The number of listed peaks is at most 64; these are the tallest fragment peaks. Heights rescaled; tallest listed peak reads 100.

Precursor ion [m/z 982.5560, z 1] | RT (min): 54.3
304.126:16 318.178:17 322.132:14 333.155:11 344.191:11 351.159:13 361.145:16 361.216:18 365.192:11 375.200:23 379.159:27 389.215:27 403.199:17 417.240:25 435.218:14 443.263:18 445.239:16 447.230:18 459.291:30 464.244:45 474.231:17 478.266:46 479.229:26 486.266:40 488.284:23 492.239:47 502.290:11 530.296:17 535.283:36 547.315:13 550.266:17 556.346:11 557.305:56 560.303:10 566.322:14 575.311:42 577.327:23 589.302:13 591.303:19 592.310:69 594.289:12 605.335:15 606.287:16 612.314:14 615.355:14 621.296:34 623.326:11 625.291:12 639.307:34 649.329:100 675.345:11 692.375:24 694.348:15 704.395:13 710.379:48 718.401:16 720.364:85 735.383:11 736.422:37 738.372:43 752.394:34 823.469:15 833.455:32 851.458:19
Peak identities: 304.126 -> internal-ASY-H2O, 318.178 -> internal-FLG, 322.132 -> internal-ASY, 379.159 -> internal-GASY, 389.215 -> internal-FLGA, 417.240 -> b4, 435.218 -> internal-ASYL, 488.284 -> b5, 547.315 -> a6, 557.305 -> b6-H2O, 566.322 -> y5, 575.311 -> b6, 605.335 -> y6-H2O, 623.326 -> y6, 710.379 -> a7, 718.401 -> y7-H2O, 720.364 -> b7-H2O, 736.422 -> y7, 738.372 -> b7, 823.469 -> a8, 833.455 -> b8-H2O, 851.458 -> b8
Call: VFLGASYLL
Match probability: 99%
Chemical formula: C49H75N9O12
Share of listed intensity explained: 38%
Bond coverage: 7 of 8
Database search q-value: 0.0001
From protein: Solute carrier family 15 member 3 (SLC15A3, Q8IY34)
Protein's organism: Homo sapiens
Measured neutral mass: 981.549 Da
Stretches of unproven order: V1-F2

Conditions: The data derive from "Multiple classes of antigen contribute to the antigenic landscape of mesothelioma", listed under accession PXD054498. The biological material was derived from Homo sapiens. The sample: material: pleural effusion cells; clinical group: epithelioid malignant pleural mesothelioma; extract: HLA class I peptides (W6/32 immunoprecipitation). The analysis was done without digesting the sample with a protease. Analysis was carried out on Bruker Daltonics timsTOF series.